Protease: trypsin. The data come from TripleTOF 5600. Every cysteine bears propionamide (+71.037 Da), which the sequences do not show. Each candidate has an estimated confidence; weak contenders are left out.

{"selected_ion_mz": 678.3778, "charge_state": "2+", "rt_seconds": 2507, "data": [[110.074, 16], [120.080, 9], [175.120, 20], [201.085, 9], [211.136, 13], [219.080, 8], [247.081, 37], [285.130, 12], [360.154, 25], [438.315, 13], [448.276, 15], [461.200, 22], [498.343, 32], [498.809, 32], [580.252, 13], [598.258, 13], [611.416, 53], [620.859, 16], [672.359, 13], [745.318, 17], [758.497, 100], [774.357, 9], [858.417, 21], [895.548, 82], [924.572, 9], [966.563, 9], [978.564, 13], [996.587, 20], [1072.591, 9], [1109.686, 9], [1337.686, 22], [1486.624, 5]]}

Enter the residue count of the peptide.
Its length is 11 residues.

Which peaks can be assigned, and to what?
ion	m/z
y1 +R	175.12
y4 +PII	498.34
y5 +L	611.42
y6 +F	758.50
y7 +H	895.55
y7++	448.28
y8 +T	996.59
y8++	498.81
y9 +L	1109.69
y10++ +M	620.86
b3 +DML	360.15
b4 +T	461.20
b5 +H	598.26
b7 +FL	858.42
b5-H2O	580.25
a2	219.08
immonium H	110.07
immonium F	120.08

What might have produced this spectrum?
DMLTHFLPIIR, probability 99%